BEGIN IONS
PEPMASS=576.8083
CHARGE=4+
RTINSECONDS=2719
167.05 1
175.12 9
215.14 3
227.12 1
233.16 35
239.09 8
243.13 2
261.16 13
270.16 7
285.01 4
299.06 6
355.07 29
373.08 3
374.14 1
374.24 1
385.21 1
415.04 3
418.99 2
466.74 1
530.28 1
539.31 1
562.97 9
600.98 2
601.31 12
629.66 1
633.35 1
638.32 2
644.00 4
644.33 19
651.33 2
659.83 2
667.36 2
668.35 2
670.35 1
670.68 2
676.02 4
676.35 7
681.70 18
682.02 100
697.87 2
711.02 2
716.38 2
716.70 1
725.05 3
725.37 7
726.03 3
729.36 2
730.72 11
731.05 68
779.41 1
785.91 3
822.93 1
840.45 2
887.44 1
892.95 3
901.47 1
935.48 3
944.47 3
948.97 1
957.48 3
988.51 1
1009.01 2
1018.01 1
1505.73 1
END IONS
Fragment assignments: y1 175.12; internal LE-28 215.14; a2 233.16; internal LE 243.13; b2 261.16; y4^2 270.16; b3 374.24; y7^2 466.74; y4 539.31; y14^3 562.97; y15^3 601.31; y16^3 644.33; y5-17 651.33; y11^2 659.83; y5 668.35; y17^3 682.02; y12-17^2 729.36; y18^3 731.05; y13-17^2 785.91; y15-17^2 892.95; y15^2 901.47; y16-17^2 957.48
Peptide call: IFLEN(+0.98)VIRDAVTYTEHARR (90%)
Calculated monoisotopic mass: 2303.2022 Da
Precursor mass error: +0.8 ppm
Explained intensity: 66%
Backbone bonds with an ion: 10 of 18
Observed mass: 2303.204 Da
Residues whose order the peaks leave open: V6-R8, D9-T12, Y13-T14, H16-R18

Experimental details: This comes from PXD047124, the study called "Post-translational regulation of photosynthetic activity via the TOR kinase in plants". The specimen is from Nicotiana benthamiana. Sample details: material: leaf; treatment: vehicle (DMSO). Digestion protease: trypsin. Fragmentation was carried out by HCD, with Q Exactive as the instrument.